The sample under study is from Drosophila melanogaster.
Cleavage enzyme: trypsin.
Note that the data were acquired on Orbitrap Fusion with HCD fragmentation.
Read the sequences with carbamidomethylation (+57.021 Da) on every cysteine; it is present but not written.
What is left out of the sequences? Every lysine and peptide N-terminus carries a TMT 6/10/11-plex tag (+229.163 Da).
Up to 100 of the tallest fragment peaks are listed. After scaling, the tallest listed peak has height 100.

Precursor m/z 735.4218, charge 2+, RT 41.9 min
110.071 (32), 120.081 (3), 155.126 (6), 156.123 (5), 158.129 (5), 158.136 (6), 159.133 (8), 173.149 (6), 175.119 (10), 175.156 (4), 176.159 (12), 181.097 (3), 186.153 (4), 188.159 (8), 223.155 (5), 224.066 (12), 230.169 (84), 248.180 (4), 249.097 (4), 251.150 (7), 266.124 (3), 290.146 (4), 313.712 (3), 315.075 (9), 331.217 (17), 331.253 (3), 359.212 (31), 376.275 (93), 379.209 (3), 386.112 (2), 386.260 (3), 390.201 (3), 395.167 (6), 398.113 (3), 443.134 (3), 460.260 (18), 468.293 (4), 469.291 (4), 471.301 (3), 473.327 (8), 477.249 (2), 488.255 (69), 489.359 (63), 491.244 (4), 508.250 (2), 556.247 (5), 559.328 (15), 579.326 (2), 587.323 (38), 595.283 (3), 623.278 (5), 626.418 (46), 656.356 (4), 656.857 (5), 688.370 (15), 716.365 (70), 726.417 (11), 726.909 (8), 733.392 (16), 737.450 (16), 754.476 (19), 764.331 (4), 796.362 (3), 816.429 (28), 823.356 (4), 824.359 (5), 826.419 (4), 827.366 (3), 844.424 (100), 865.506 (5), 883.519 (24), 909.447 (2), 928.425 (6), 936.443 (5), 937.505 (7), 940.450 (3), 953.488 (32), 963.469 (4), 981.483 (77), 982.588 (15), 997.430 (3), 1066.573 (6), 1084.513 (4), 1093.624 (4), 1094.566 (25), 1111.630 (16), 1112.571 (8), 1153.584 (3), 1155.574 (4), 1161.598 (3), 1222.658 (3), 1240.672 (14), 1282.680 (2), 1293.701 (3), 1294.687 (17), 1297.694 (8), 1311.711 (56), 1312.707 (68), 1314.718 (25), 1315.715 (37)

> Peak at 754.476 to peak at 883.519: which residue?
The interval measures 129.043 and matches glutamate (E), residue mass 129.043.

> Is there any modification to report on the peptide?
Negative.

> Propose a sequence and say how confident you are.
EEVEQHIK
Chance of being right: 99%

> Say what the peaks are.
376.275 (y1), 489.359 (y2), 626.418 (y3), 754.476 (y4), 883.519 (y5), 982.588 (y6), 1111.630 (y7), 359.212 (b1), 488.255 (b2), 587.323 (b3), 716.365 (b4), 844.424 (b5), 981.483 (b6), 491.244 (b6(2+)), 1094.566 (b7), 737.450 (y4-17), 865.506 (y5-18), 1093.624 (y7-18), 826.419 (b5-18), 963.469 (b6-18), 331.217 (a1), 460.260 (a2), 559.328 (a3), 688.370 (a4), 816.429 (a5), 953.488 (a6), 1066.573 (a7), 726.417 (parent-18(2+)), 726.909 (parent-17(2+)), 223.155 (int(HI-28)), 251.150 (int(HI)), 266.124 (int(QH)), 379.209 (int(QHI)), 395.167 (int(EQH)), 508.250 (int(EQHI)), 110.071 (Imm-H), 230.169 (tag ion)

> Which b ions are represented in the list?
b1, b2, b3, b4, b5, b6 and b7.

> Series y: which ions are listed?
y1, y2, y3, y4, y5, y6 and y7.

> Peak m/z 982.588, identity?
The signal at m/z 982.588 is annotated y6: the last 6 residues (VEQHIK), charge 1+.